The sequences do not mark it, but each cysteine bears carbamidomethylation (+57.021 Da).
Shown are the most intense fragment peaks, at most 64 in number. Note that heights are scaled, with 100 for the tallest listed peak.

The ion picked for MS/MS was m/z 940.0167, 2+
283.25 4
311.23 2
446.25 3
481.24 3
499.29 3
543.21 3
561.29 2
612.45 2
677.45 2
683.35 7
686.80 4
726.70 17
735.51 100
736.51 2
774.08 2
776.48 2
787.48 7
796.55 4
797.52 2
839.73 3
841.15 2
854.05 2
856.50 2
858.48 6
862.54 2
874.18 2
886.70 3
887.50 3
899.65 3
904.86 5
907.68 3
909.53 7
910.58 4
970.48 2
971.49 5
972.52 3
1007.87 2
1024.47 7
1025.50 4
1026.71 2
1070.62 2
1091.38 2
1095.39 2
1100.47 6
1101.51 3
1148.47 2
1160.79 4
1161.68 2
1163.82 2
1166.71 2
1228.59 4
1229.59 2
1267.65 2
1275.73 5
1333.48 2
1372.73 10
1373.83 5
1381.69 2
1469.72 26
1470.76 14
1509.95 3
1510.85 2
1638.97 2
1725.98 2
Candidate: YFVPPDK[Label:13C(6)15N(2)]DLLALEQSK[Label:13C(6)15N(2)] [99%]
Mods: a heavy SILAC label on K7 and a heavy SILAC label on K16; Formula: C75[13C]12H135N15[15N]4O26; Calculated mass: 1878.0110 Da; Bond coverage: 12 of 15; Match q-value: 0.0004; From protein: Pyruvate dehydrogenase phosphatase regulatory subunit, mitochondrial (PDPR, Q8NCN5); Protein positions: 484-499; Observed mass: 1878.019 Da
Matched peaks: y13(2+) 735.51, y13 1469.72, y13-H2O(2+) 726.70, y13 M+1 1470.76, y12 1372.73, y6 683.35, y9 1024.47, y8 909.53, y15(2+) 858.48, y12 M+1 1373.83, y11 1275.73, y8 M+1 910.58, y10 1160.79, y7 796.55, a2 283.25, y9 M+1 1025.50, y12(2+) 686.80, y4 499.29, y4-H2O 481.24, y10 M+1 1161.68, y5 612.45, b11 1267.65, b2 311.23, y7 M+1 797.52, b8 970.48

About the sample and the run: The sample derives from Homo sapiens. Sample conditions: strain: RPE-1; material: cell lysate; extract: GFP nanotrap immunoprecipitation; silac channels: GFP (light), GFP-SNX3 (medium), GFP-SNX12 (heavy). Peptides were produced with trypsin as the protease. Instrument: LTQ Orbitrap Velos; fragmentation: CID. The fragment scans are low resolution (about ±0.5 m/z).